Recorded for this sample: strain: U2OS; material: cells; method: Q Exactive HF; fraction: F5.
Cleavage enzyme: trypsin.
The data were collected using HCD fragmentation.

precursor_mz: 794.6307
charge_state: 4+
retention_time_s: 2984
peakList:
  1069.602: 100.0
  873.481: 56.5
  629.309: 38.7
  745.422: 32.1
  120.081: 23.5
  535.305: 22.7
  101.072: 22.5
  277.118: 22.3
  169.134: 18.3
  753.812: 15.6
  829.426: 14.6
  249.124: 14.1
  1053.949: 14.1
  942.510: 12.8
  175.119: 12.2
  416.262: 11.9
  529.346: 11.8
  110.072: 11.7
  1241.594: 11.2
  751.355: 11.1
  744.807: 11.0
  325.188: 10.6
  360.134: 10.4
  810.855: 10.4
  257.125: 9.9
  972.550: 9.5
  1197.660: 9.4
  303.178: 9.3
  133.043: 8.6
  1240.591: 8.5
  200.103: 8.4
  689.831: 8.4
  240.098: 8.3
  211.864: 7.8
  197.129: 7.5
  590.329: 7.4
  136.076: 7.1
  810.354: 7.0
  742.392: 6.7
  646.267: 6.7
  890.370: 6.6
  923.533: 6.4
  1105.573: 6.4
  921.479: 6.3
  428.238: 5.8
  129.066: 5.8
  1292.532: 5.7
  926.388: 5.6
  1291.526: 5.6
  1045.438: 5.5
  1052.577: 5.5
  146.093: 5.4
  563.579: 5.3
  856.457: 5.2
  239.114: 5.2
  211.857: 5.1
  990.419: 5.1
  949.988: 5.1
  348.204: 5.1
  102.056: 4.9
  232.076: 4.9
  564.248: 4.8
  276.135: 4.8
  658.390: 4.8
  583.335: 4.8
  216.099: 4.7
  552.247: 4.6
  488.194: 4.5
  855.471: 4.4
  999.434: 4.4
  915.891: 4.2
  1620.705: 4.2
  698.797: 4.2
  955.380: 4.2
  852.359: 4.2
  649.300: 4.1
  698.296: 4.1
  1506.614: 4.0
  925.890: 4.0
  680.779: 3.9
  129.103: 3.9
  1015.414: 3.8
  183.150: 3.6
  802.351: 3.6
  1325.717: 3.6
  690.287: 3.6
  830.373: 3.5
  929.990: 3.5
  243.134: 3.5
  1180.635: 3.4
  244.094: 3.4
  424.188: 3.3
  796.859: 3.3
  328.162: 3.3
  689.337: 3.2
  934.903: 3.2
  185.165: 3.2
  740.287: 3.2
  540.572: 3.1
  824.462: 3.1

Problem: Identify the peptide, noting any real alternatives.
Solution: FEFQPHMGDMASQLC[+57.0215]AQQPVQSELLQR
Assignment confidence: 99%

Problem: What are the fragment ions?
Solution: {"101.072": "imm. Q", "102.056": "imm. E", "110.072": "imm. H", "120.081": "imm. F", "133.043": "imm. C(cam)", "169.134": "int(PV-CO)", "175.119": "y1", "197.129": "int(PV)", "200.103": "int(AQ)", "216.099": "int(SQ)", "232.076": "int(C[+57.0215]A)", "243.134": "int(EL)", "249.124": "a2", "257.125": "int(QQ)", "276.135": "int(FQ)", "277.118": "b2", "303.178": "y2", "325.188": "int(QPV)", "328.162": "int(AQQ)", "360.134": "int(C[+57.0215]AQ)", "416.262": "y3", "424.188": "b3", "428.238": "y7-H2O(2+)", "488.194": "int(C[+57.0215]AQQ)", "529.346": "y4", "535.305": "y9(2+)", "552.247": "b4", "590.329": "y10-H2O(2+)", "646.267": "b11(2+)", "649.300": "b5", "658.390": "y5", "680.779": "b12-H2O(2+)", "744.807": "b13-H2O(2+)", "745.422": "y6", "753.812": "b13(2+)", "810.354": "b14(2+)", "810.855": "b14(2+) isotope", "855.471": "y7-H2O", "856.457": "y7-NH3", "873.481": "y7", "890.370": "b15(2+)", "925.890": "b16(2+)", "926.388": "b16(2+) isotope", "972.550": "y8", "1045.438": "b18-NH3(2+)", "1052.577": "y9-NH3", "1053.949": "b18(2+)", "1069.602": "y9", "1180.635": "y10-NH3", "1197.660": "y10", "1291.526": "b11", "1292.532": "b11 isotope", "1325.717": "y11", "1506.614": "b13"}

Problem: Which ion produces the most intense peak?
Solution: m/z: 1069.602 | Ion: y9 | Description: the last 9 residues (PVQSELLQR), charge 1+